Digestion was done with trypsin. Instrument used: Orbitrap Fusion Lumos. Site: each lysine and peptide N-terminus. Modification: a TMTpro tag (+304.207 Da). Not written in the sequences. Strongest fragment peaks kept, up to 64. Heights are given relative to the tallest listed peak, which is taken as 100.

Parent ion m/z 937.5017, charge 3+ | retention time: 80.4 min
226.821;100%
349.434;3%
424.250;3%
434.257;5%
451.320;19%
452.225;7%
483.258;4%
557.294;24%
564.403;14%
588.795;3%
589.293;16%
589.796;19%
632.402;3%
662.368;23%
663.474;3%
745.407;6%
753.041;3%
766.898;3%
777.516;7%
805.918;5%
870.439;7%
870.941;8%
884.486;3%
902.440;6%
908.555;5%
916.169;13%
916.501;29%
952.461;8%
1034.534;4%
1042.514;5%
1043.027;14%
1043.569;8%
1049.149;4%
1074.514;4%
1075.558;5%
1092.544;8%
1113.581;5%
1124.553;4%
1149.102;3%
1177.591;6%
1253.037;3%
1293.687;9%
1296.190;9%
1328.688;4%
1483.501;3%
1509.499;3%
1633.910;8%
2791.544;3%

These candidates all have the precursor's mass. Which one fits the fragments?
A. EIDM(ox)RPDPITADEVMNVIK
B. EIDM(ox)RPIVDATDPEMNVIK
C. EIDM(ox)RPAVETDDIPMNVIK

Option A, EIDM(ox)RPDPITADEVMNVIK. Counting the matched b and y ions gives 13 for A, 9 for B and 9 for C.

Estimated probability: 99%
Assignments:
y1 451.32
y2 564.40
y3 663.47
y4 777.52
y5 908.56
y12 1633.91
b1 434.26
b3 662.37
b5++ 483.26
b7 1177.59
b7++ 589.29
b13++ 902.44
b16++ 1074.51
b4-CH4SO 745.41
b7-CH4SO 1113.58
precursor-CH4SO+++ 916.17
b7++ isotope 589.80
precursor-CH4SO+++ isotope 916.50